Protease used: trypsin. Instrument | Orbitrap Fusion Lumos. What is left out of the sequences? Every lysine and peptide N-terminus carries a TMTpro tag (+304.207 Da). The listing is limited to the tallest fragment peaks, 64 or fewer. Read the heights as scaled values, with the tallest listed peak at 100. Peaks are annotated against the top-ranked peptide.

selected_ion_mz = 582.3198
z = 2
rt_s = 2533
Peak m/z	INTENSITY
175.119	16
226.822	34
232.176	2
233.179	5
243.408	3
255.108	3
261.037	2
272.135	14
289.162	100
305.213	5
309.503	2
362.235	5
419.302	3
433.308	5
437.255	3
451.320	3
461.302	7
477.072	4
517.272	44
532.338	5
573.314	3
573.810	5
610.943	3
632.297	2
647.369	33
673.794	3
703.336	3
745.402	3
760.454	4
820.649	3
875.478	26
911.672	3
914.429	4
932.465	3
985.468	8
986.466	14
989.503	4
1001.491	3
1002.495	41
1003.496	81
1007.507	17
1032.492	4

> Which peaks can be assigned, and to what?
y1: 175.12
y2: 289.16
y4: 517.27
y5: 632.30
y6: 703.34
b1: 362.24
b2: 461.30
b3: 532.34
b4: 647.37
b5: 760.45
b6: 875.48
y2-NH3: 272.14
a2: 433.31
precursor-H2O(2+): 573.31
precursor-NH3(2+): 573.81
intact tag: 305.21

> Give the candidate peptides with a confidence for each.
GVADLDNR
Match confidence: 99%
Not ruled out: none

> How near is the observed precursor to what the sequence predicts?
The computed m/z is 582.3206; the error is therefore -1.4 ppm.

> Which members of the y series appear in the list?
y1, y2, y4, y5 and y6.

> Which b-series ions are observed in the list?
b1, b2, b3, b4, b5 and b6.